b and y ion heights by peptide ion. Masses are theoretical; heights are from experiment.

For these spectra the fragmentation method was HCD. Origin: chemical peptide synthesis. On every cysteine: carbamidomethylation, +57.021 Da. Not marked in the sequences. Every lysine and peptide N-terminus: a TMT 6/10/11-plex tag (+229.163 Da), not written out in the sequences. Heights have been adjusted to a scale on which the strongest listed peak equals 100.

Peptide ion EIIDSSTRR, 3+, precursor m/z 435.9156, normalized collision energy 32
- 175.119 (14) y1+
- 216.638 (1) y3++
- 260.154 (2) y4++
- 303.670 (100) y5++
- 331.220 (4) y2+
- 359.213 (16) b1+
- 361.183 (2) y6++
- 417.725 (2) y7++
- 472.297 (38) b2+
- 474.267 (7) y8++
- 519.300 (2) y4+
- 566.314 (6) b8++
- 585.381 (9) b3+
- 606.332 (4) y5+
- 700.408 (41) b4+
- 721.359 (2) y6+
- 787.440 (1) b5+

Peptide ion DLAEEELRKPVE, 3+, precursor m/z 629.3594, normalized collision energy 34
- 148.060 (9) y1+
- 247.129 (3) y2+
- 344.182 (14) y3+
- 345.197 (59) b1+
- 429.274 (4) y5++
- 458.281 (15) b2+
- 485.816 (100) y6++
- 529.318 (19) b3+
- 550.337 (23) y7++
- 593.319 (14) b8++
- 614.859 (26) y8++
- 658.361 (30) b4+
- 679.380 (4) y9++
- 701.440 (14) y4+
- 714.898 (8) y10++
- 771.440 (20) y11++
- 771.948 (19) b9++
- 787.404 (22) b5+
- 916.446 (24) b6+
- 1029.530 (3) b7+

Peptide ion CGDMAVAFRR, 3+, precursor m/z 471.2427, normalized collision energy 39
- 175.119 (68) y1+
- 239.648 (2) y3++
- 275.166 (6) y4++
- 324.701 (8) y5++
- 331.220 (4) y2+
- 360.219 (8) y6++
- 390.201 (7) b1+
- 425.739 (54) y7++
- 447.222 (7) b2+
- 478.288 (5) y3+
- 483.253 (2) y8++
- 511.764 (7) y9++
- 549.326 (16) y4+
- 562.249 (100) b3+
- 619.305 (6) b9++
- 648.394 (7) y5+
- 693.290 (39) b4+
- 719.431 (3) y6+
- 764.327 (32) b5+
- 850.472 (2) y7+
- 863.395 (4) b6+
- 934.432 (2) b7+
- 1081.501 (2) b8+

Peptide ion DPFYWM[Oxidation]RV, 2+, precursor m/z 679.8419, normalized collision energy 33
- 274.187 (2) y2+
- 345.197 (100) b1+
- 589.318 (20) b3+
- 607.302 (4) y4+
- 621.302 (9) b7++
- 752.382 (22) b4+
- 938.461 (9) b5+
- 1014.487 (26) y7+

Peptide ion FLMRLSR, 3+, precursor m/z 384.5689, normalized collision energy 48
- 175.119 (57) y1+
- 262.151 (25) y2+
- 331.692 (3) y5++
- 375.235 (23) y3+
- 377.239 (100) b1+
- 388.234 (5) y6++
- 389.236 (2) b4++
- 490.323 (26) b2+
- 621.363 (5) b3+